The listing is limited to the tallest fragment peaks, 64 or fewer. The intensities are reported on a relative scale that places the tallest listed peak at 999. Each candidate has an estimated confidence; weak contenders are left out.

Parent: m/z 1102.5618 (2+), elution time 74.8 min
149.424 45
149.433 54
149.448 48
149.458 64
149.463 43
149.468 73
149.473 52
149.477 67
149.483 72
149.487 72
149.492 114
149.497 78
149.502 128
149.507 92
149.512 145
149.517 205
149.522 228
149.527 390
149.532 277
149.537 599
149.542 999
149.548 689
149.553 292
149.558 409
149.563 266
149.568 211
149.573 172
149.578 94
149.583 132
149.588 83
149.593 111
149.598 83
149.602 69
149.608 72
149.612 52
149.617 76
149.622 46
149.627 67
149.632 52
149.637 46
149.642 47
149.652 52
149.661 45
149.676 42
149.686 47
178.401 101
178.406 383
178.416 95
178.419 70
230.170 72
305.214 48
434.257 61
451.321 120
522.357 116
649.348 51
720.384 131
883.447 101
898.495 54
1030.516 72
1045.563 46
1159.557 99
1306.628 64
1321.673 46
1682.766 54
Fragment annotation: 451.321: y1 | 522.357: y2 | 898.495: y5 | 1045.563: y6 | 1321.673: y8 | 434.257: b1 | 649.348: b3 | 720.384: b4 | 883.447: b5 | 1030.516: b6 | 1159.557: b7 | 1306.628: b8 | 1682.766: b11 | 305.214: tag ion
Top candidate: [+304.2071]-ENTAYFEFFNDAK[+304.2071]
Conf.: high
Chemical formula: C90[13C]14H148N18[15N]4O30 | Precursor error: +0.3 ppm | Share of listed intensity explained: 12% | Species: Homo sapiens

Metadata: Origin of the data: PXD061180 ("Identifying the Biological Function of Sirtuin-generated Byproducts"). Species: Homo sapiens. Peptides were produced with trypsin as the protease. Run on Orbitrap Fusion Lumos, fragmented with HCD.